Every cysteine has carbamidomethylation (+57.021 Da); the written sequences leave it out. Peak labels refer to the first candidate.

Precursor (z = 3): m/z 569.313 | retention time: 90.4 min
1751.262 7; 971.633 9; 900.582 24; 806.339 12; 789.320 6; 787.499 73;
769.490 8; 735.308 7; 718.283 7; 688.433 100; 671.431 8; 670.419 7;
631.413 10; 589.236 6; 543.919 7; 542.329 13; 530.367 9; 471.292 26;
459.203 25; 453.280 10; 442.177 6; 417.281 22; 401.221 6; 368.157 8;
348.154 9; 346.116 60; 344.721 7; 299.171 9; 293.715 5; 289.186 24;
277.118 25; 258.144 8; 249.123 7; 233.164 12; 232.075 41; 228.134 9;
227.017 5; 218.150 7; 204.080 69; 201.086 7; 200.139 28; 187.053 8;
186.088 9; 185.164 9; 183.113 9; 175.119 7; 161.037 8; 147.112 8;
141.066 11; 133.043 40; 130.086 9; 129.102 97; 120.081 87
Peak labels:
* 120.081 = F immonium
* 129.102 = y1-H2O+
* 130.086 = y1-NH3+
* 133.043 = a1+
* 147.112 = y1+
* 186.088 = int. AN
* 200.139 = y2-H2O+
* 201.086 = int. EA
* 204.080 = a2+
* 218.150 = y2+
* 228.134 = int. NL
* 232.075 = b2+
* 249.123 = int. FE-CO
* 258.144 = int. VGT
* 277.118 = int. FE
* 289.186 = y3+
* 299.171 = int. ANL
* 344.721 = y7++
* 346.116 = b3+
* 348.154 = int. FEA
* 417.281 = y4+
* 442.177 = b4-NH3+
* 459.203 = b4+
* 530.367 = y5+
* 542.329 = y11-NH3++
* 589.236 = b5-NH3+
* 631.413 = y6+
* 670.419 = y7-H2O+
* 688.433 = y7+
* 718.283 = b6-NH3+
* 735.308 = b6+
* 769.490 = y8-H2O+
* 787.499 = y8+
* 789.320 = b7-NH3+
* 806.339 = b7+
* 900.582 = y9+
* 971.633 = y10+
Suggested sequence: CANLFEALVGTLKAAK
Probability: 0.99
Close rivals: -
Molecular formula: C76H128N20O22S
Share of listed intensity explained: 86%
Bonds covered: 13 of 15
Taxon: Homo sapiens
Precursor neutral mass: 1704.917 Da
Residues whose order the peaks leave open: C1-A2, F5-E6

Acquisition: The sample material stems from Homo sapiens. Sample conditions: clinical group: rheumatoid arthritis; material: CD14+ monocytes; method: LC-MS/MS Q Exactive. The digesting enzyme was trypsin. Fragmentation = HCD.